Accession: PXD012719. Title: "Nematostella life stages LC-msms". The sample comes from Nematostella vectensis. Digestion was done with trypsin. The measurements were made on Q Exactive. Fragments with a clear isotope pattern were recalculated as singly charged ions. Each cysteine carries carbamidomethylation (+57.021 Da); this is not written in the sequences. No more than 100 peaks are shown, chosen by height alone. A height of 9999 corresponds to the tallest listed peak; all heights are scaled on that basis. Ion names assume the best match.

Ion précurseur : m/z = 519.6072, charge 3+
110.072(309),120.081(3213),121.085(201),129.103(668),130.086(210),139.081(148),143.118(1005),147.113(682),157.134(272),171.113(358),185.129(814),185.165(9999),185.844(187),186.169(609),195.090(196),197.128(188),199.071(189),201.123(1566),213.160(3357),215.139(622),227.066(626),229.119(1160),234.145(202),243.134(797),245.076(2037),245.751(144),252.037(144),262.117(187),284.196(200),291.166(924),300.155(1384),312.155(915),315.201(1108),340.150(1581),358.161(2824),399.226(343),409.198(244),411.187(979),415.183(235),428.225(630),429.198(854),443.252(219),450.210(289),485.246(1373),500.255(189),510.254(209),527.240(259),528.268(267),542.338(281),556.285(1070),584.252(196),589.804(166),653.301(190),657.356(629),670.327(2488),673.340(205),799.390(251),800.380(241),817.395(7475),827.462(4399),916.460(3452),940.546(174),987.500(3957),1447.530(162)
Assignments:
- y1 +K, 147.113
- y2 +S, 234.145
- y3 +G, 291.166
- y4 +H, 428.225
- y5 +G, 485.246
- y6 +A, 556.285
- y7 +N, 670.327
- y8 +F, 817.395
- y8^2, 409.198
- y9 +V, 916.460
- y10 +A, 987.500
- b2 +VL, 213.160
- y1-H2O, 129.103
- y1-NH3, 130.086
- y7-NH3, 653.301
- y8-H2O, 799.390
- a2, 185.165
- internal AV-CO, 143.118
- internal IA-CO, 157.134
- internal AV, 171.113
- internal IA, 185.129
- internal DI-CO, 201.123
- internal LE-CO, 215.139
- internal ED-H2O, 227.066
- internal DI, 229.119
- internal LE, 243.134
- internal ED, 245.076
- internal FN, 262.117
- internal IAV, 284.196
- internal DIA, 300.155
- internal LED-H2O, 340.150
- internal LED, 358.161
- internal DIAV, 399.226
- internal EDIA, 429.198
- Imm-H, 110.072
- Imm-F, 120.081
- Imm-F+i, 121.085
- a2+i, 186.169
ID: VLEDIAVFNAGHGSK
Conf.: almost certain
Theoretical neutral mass: 1555.7995 Da | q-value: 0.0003 | Protein's organism: Nematostella vectensis